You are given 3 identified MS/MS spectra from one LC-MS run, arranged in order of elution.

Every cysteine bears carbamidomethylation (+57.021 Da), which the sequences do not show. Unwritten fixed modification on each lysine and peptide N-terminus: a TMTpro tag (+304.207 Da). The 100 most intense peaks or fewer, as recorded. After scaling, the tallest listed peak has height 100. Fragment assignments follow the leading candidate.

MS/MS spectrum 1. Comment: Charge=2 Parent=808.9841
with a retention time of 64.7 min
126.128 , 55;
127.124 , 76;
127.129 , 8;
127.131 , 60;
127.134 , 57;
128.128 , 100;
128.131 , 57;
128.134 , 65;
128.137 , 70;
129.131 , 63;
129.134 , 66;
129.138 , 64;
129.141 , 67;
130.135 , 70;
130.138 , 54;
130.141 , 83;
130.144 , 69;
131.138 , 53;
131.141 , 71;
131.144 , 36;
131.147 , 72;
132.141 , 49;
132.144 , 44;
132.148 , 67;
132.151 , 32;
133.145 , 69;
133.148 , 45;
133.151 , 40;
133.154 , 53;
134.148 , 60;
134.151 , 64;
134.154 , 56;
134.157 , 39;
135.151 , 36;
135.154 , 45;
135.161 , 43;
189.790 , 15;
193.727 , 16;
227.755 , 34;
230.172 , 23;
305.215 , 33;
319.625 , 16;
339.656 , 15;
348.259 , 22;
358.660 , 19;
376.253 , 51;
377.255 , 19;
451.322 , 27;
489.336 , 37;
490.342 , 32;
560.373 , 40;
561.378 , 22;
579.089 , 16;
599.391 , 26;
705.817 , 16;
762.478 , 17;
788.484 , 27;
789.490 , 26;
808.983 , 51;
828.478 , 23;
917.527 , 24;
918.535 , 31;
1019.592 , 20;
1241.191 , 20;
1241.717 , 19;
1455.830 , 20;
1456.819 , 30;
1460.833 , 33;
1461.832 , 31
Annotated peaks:
y1 +K 451.322
y4 +ETF 828.478
b1 +A 376.253
b2 +L 489.336
b3 +A 560.373
b5 +LD 788.484
b6 +E 917.527
a1 348.259
tag ion 305.215
reporter 126.128
reporter 127.124
reporter 127.129
reporter 127.131
reporter 127.134
reporter 128.128
reporter 128.131
reporter 128.134
reporter 128.137
reporter 129.131
reporter 129.134
reporter 129.138
reporter 129.141
reporter 130.135
reporter 130.138
reporter 130.141
reporter 130.144
reporter 131.138
reporter 131.141
reporter 131.144
reporter 131.147
reporter 132.141
reporter 132.144
reporter 132.148
reporter 132.151
reporter 133.145
reporter 133.148
reporter 133.151
reporter 133.154
reporter 134.148
reporter 134.151
reporter 134.154
reporter 134.157
reporter 135.151
reporter 135.154
reporter 135.161
b1 13C 377.255
b3 13C 561.378
b5 13C 789.490
b6 13C 918.535
Likeliest peptide: ALALDETFK picked at isotope +1
Confidence: 0.99
Elemental formula: C62[13C]14H124N12[15N]4O21
Organism: Homo sapiens
Residues whose order the peaks leave open: L4-D5, T7-F8

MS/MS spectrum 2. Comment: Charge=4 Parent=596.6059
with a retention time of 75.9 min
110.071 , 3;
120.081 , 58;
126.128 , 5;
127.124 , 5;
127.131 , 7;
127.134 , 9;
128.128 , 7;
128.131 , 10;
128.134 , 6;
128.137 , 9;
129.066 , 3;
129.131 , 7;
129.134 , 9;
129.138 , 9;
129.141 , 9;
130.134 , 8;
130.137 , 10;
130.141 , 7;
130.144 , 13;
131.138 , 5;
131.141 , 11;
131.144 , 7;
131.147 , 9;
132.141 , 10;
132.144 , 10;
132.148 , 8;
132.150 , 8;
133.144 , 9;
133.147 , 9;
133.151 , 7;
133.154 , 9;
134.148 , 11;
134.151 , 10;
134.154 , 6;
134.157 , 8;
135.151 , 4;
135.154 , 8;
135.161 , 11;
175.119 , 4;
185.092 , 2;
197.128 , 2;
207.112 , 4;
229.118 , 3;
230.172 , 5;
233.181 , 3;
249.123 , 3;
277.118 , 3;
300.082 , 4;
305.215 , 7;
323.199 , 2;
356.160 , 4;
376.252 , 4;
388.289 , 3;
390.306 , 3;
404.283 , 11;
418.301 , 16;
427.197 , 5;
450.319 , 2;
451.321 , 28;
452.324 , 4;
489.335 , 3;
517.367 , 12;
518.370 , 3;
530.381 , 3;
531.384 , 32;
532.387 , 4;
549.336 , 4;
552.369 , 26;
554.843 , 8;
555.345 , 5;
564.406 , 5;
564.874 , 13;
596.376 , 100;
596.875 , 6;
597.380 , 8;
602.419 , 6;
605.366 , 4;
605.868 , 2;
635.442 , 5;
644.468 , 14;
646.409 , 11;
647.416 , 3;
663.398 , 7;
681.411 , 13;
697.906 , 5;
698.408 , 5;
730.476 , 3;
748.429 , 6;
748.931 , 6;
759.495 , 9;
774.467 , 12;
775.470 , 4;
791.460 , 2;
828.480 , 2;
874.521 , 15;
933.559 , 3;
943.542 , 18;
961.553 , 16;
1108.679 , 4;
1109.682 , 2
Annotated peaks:
y1 +R 175.119
y7 1108.679
y7²⁺ 554.843
y8²⁺ +T 605.366
y10²⁺ +GQ 697.906
y11²⁺ +T 748.429
b1 +V 404.283
b2 +L 517.367
b3 +E 646.409
b4 +Q 774.467
imm(F) 120.081
tag ion 305.215
reporter 126.128
reporter 127.124
reporter 127.131
reporter 127.134
reporter 128.128
reporter 128.131
reporter 128.134
reporter 128.137
reporter 129.131
reporter 129.134
reporter 129.138
reporter 129.141
reporter 130.134
reporter 130.137
reporter 130.141
reporter 130.144
reporter 131.138
reporter 131.141
reporter 131.144
reporter 131.147
reporter 132.141
reporter 132.144
reporter 132.148
reporter 132.150
reporter 133.144
reporter 133.147
reporter 133.151
reporter 133.154
reporter 134.148
reporter 134.151
reporter 134.154
reporter 134.157
reporter 135.151
reporter 135.154
reporter 135.161
b2 13C 518.370
y7²⁺ 13C 555.345
y8²⁺ 13C 605.868
b3 13C 647.416
y10²⁺ 13C 698.408
y11²⁺ 13C 748.931
b4 13C 775.470
y7 13C 1109.682
Likeliest peptide: VLEQLTGQTPVFSKAR picked at isotope +1
Confidence: 0.99
Elemental formula: C95[13C]14H182N24[15N]4O30
Organism: Homo sapiens
Residues whose order the peaks leave open: G7-Q8, P10-A15

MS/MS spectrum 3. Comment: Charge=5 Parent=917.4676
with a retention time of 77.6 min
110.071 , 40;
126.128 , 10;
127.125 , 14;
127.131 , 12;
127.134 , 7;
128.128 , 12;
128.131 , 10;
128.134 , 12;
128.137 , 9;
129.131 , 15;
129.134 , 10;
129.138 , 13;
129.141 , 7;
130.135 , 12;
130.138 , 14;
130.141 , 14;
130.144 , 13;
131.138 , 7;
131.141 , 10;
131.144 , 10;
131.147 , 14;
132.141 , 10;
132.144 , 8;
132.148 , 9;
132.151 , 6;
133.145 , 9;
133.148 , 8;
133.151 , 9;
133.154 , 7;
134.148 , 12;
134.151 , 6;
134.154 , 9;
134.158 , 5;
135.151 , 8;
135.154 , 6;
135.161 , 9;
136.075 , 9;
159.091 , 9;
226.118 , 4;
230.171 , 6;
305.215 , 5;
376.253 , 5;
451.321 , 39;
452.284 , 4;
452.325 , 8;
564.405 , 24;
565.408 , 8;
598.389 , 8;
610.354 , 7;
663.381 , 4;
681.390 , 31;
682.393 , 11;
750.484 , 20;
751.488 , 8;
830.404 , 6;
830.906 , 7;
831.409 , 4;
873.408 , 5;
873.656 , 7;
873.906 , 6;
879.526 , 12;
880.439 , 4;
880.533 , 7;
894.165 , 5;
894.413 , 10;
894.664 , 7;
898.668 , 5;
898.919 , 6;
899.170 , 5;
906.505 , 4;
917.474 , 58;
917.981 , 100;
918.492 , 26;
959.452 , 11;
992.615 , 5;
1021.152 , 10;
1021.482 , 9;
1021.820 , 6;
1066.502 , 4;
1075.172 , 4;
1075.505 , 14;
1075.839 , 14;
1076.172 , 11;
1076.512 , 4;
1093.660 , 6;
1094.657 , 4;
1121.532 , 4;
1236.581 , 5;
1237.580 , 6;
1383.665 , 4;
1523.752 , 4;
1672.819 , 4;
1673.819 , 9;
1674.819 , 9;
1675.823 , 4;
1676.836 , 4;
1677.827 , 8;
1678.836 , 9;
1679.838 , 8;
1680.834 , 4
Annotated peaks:
y1 +K 451.321
y2 +L 564.405
y3 +W 750.484
y4 +E 879.526
y5 +L 992.615
y6 +T 1093.660
y27²⁺ 1673.819
b1 +A 376.253
b3 +FS 610.354
b4 +A 681.390
b6 +PQ 906.505
b13²⁺ 830.404
b28³⁺ 1075.172
b4-H2O 663.381
internal PQ 226.118
imm(H) 110.071
imm(Y) 136.075
imm(W) 159.091
tag ion 305.215
reporter 126.128
reporter 127.125
reporter 127.131
reporter 127.134
reporter 128.128
reporter 128.131
reporter 128.134
reporter 128.137
reporter 129.131
reporter 129.134
reporter 129.138
reporter 129.141
reporter 130.135
reporter 130.138
reporter 130.141
reporter 130.144
reporter 131.138
reporter 131.141
reporter 131.144
reporter 131.147
reporter 132.141
reporter 132.144
reporter 132.148
reporter 132.151
reporter 133.145
reporter 133.148
reporter 133.151
reporter 133.154
reporter 134.148
reporter 134.151
reporter 134.154
reporter 134.158
reporter 135.151
reporter 135.154
reporter 135.161
y1 13C 452.325
y2 13C 565.408
b4 13C 682.393
y3 13C 751.488
b13²⁺ 13C 830.906
b13²⁺ 13C2 831.409
y4 13C 880.533
b28³⁺ 13C 1075.505
b28³⁺ 13C2 1075.839
b28³⁺ 13C3 1076.172
y6 13C 1094.657
Likeliest peptide: AFSAPQNSESQAHVSGGGDDSSRPTVWYHETLEWLK picked at isotope +1
Confidence: 0.90
Elemental formula: C190[13C]14H303N51[15N]4O65
Organism: Homo sapiens
Residues whose order the peaks leave open: F2-S3, P5-Q6, N7-E9, S10-H13, V14-Y28, H29-E30

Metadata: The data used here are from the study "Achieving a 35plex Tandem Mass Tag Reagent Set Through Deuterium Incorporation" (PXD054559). Source species: Homo sapiens. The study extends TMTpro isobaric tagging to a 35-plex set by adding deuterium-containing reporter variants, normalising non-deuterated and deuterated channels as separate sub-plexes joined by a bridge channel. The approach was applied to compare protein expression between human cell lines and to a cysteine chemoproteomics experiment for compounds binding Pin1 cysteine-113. Conditions of this sample: material: cells. Proteins were digested with trypsin. Ion dissociation was performed by HCD.